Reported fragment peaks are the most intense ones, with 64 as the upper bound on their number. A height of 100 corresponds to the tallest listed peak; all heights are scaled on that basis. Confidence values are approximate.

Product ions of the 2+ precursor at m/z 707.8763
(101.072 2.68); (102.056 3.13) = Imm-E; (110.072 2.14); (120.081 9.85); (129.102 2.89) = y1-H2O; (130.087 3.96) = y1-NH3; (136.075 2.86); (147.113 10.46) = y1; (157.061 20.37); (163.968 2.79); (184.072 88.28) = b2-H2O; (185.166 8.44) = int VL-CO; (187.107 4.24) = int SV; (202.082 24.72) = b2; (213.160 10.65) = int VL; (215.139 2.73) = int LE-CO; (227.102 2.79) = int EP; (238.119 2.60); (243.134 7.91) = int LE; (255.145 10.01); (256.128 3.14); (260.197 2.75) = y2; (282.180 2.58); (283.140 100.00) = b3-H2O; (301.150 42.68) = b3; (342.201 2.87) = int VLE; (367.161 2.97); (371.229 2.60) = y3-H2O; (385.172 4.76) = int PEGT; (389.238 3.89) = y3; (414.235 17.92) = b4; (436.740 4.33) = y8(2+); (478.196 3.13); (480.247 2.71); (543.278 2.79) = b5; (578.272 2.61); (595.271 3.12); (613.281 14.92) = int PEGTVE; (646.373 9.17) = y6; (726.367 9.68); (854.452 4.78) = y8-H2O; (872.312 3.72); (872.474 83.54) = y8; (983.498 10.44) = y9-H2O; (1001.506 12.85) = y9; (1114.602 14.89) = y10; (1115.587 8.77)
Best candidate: [Carbamidomethyl]-GSVLEPEGTVEIK
ID confidence: likely, 75%

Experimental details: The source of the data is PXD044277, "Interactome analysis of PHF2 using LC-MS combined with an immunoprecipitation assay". The sample under study is from Homo sapiens. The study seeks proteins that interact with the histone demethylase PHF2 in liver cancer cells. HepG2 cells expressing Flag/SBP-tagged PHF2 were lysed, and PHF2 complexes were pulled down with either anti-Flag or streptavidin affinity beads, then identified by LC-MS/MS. Sample conditions: strain: HepG2; material: cells; genotype: overexpression of Flag/SBP-tagged PHF2; extract: streptavidin affinity pull-down; treatment: bait: Flag/SBP-PHF2. Cleavage enzyme: trypsin. Instrument used: Q Exactive. Fragmentation used: HCD.